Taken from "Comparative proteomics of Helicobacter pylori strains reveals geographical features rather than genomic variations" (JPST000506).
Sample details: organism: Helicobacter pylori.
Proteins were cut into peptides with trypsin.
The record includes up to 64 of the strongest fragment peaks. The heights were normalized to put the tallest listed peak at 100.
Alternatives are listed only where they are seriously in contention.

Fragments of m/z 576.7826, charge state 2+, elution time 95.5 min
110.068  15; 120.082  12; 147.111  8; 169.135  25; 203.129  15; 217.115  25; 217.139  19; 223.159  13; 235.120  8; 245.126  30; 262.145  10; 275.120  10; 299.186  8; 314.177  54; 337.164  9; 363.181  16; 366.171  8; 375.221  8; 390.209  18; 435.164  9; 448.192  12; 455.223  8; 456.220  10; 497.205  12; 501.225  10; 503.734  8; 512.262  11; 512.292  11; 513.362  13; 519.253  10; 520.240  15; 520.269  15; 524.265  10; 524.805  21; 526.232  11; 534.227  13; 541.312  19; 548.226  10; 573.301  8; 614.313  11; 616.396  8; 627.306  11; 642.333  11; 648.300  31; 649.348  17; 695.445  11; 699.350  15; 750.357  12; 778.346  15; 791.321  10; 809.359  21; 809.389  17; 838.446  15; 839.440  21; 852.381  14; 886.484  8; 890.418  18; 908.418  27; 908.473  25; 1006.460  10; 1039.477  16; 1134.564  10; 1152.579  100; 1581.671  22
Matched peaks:
* 245.13 = b2
* 908.42 = y7
* 809.36 = y6
* 217.14 = a2
* 890.42 = y7-H2O
* 649.35 = y5
* 1039.48 = y8
* 110.07 = immonium H
* 520.24 = y8^2
* 778.35 = b6
* 534.23 = int(VC[Carbamidomethyl]HH)
* 750.36 = a6
* 512.29 = y4
* 262.15 = y2
* 1006.46 = b8
* 375.22 = y3
* 503.73 = b8^2
* 147.11 = y1
* 366.17 = int(HLD)
Top candidate: LMVC[Carbamidomethyl]HHLDK, firm, 99%
Monoisotopic mass: 1151.5580 Da; Error: -6.3 ppm; Explained intensity: 27%; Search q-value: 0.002; Precursor neutral mass: 1151.551 Da